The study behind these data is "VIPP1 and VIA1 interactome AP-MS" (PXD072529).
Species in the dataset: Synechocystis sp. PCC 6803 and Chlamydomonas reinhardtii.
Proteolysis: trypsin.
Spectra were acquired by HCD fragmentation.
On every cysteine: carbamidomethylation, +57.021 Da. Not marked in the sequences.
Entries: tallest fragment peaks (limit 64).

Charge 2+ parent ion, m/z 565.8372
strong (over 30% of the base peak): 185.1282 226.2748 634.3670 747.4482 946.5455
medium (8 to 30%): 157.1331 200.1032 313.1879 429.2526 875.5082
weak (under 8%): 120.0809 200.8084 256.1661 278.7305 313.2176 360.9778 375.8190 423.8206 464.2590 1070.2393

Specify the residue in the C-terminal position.
R, that is, arginine.

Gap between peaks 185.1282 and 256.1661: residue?
The spacing comes out at 71.0379. That corresponds to alanine (A), residue mass 71.0371.

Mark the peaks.
464.2590 [y4], 634.3670 [y6], 747.4482 [y7], 875.5082 [y8], 946.5455 [y9], 185.1282 [b2], 256.1661 [b3], 157.1331 [a2], 200.1032 [internal AQ], 313.1879 [internal LAQ], 120.0809 [imm F]

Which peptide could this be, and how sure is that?
ALAQLGLAAFR
Conf.: 99%
Not ruled out: n/a

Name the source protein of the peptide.
Eukaryotic translation initiation factor 3 subunit C (CHLRE_04g217550v5, A0A2K3DTD5, Chlamydomonas reinhardtii), residues 561 to 571.

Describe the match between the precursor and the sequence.
Theory gives m/z 565.8377; the error is then -0.8 ppm.